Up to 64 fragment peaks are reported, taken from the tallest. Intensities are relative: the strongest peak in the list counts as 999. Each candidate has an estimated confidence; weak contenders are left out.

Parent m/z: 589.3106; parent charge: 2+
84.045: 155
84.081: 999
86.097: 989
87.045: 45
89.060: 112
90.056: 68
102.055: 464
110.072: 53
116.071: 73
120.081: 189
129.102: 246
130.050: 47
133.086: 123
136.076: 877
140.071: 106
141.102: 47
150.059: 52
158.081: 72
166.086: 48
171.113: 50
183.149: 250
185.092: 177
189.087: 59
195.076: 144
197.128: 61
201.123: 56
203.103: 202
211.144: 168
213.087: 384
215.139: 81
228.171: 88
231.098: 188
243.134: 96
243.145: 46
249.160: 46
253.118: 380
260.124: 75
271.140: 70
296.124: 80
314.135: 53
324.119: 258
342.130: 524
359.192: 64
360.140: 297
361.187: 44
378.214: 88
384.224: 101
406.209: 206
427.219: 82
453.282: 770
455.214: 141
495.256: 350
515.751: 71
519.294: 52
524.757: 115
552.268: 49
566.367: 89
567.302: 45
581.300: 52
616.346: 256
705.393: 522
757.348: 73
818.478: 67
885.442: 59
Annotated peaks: imm E-H2O = 84.045; imm L/I = 86.097; y1 = 90.056; a1 = 102.055; imm Y = 136.076; int LP-CO = 183.149; a2 = 203.103; int LP = 211.144; b2-H2O = 213.087; int EL-CO = 215.139; b2 = 231.098; int EL = 243.134; y2 = 253.118; b3-H2O = 342.130; b3 = 360.140; int K[GG]Y-CO = 378.214; int K[GG]Y = 406.209; int PIK[GG] = 453.282; b4-H2O = 455.214; y3 = 495.256; int IK[GG]Y = 519.294; b5-H2O = 552.268; int LPIK[GG] = 566.367; int PIK[GG]Y = 616.346; y5 = 705.393; y6 = 818.478
Best candidate: ETELPIK[GG]YA (prob. 99%)
Mods: a diglycine remnant of ubiquitin on K7
Formula: C53H84N12O18
Theoretical neutral mass: 1176.6027 Da
Precursor error: +3.4 ppm
Bonds covered: 6 of 8
From protein: Probable serine--tRNA ligase, cytoplasmic (sars-1, Q18678)
Position in protein: 287-295
Organism: Caenorhabditis elegans
Measured neutral mass: 1176.607 Da
Peptide ends: one end was not made by the enzyme

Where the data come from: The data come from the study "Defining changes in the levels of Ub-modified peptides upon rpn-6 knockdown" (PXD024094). Source species: Caenorhabditis elegans. The protease here was trypsin. The instrument was Q Exactive HF, and the fragmentation method was HCD.